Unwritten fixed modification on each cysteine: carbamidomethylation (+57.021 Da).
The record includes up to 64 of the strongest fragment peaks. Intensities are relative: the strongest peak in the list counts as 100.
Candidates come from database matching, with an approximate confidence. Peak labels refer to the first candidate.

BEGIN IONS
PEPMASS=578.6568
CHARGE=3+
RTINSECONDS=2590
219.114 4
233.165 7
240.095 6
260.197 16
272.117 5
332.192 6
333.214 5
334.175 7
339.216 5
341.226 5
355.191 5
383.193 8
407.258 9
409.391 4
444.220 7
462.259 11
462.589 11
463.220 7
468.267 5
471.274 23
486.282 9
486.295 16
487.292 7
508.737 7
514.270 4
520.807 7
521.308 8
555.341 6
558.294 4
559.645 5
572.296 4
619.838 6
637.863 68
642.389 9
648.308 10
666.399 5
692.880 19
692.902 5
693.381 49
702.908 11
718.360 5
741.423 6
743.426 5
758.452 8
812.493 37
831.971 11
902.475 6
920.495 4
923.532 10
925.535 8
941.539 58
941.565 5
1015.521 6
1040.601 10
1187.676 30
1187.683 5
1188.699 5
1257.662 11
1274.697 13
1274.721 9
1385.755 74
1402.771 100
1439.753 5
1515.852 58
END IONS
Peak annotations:
  1402.771 y12
  1385.755 y12-NH3
  637.863 y11^2
  941.539 y8
  1515.852 y13
  693.381 y12-NH3^2
  812.493 y7
  1187.676 y10
  471.274 y8^2
  692.880 y12-H2O^2
  486.295 y4
  260.197 y2
  831.971 y14^2
  1257.662 y11-NH3
  923.532 y8-H2O
  1040.601 y9
  642.389 y5
  1274.721 y11
  521.308 y9^2 M+1
  334.175 SFV internal
  520.807 y9^2
  463.220 SFVE internal
  332.192 b3
  219.114 b2
Best hit: AFIQSFVEGLRPELK [99%]
Precursor mass error: -1.5 ppm
From protein: Short chain dehydrogenase (CCNA_02422, A0A0H3CAL7)
Location: 166-180
Taxon: Caulobacter vibrioides
Precursor neutral mass: 1732.949 Da

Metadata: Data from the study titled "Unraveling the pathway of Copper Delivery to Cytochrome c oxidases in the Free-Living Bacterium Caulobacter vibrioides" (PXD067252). The biological material was derived from Caulobacter vibrioides NA1000. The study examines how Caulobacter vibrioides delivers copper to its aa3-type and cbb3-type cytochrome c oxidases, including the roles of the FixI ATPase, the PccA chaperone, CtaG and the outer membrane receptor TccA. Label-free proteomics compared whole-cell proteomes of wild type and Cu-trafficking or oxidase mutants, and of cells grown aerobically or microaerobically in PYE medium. Sample conditions: strain: NA1000; material: whole cells. The peptides result from digestion with trypsin. What were the spectra measured on? timsTOF Pro.